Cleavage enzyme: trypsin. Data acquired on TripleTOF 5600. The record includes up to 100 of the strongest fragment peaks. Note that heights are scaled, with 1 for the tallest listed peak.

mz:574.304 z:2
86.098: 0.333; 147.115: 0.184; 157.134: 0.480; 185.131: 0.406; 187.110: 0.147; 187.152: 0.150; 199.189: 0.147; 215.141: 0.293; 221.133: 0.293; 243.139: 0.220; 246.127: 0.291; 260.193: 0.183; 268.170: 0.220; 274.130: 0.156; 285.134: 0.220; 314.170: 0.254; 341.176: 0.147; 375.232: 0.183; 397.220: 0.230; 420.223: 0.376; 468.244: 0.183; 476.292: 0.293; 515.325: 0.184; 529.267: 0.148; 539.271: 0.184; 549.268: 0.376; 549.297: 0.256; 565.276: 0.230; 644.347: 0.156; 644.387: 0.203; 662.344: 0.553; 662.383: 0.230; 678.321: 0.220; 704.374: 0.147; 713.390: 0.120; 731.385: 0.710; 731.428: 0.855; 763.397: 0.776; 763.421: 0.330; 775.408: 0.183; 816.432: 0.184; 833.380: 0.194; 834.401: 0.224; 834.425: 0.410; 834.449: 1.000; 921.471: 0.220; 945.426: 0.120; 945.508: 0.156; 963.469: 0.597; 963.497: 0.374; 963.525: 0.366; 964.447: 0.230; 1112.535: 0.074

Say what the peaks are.
  147.115 y1 +K
  260.193 y2 +I
  420.223 y3 +C[Carbamidomethyl]
  549.268 y4 +E
  662.344 y5 +I
  763.397 y6 +T
  834.449 y7 +A
  963.469 y8 +E
  185.131 b2 +AL
  314.170 b3 +E
  644.347 y5-H2O
  816.432 y7-H2O
  468.244 b5-H2O
  157.134 a2
  86.098 immonium L/I

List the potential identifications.
ALEATIEC[Carbamidomethyl]IK 99%

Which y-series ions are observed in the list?
y1, y2, y3, y4, y5, y6, y7 and y8.

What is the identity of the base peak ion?
The signal at m/z 834.449 corresponds to y7, namely the last 7 residues (ATIECIK), charge 1+.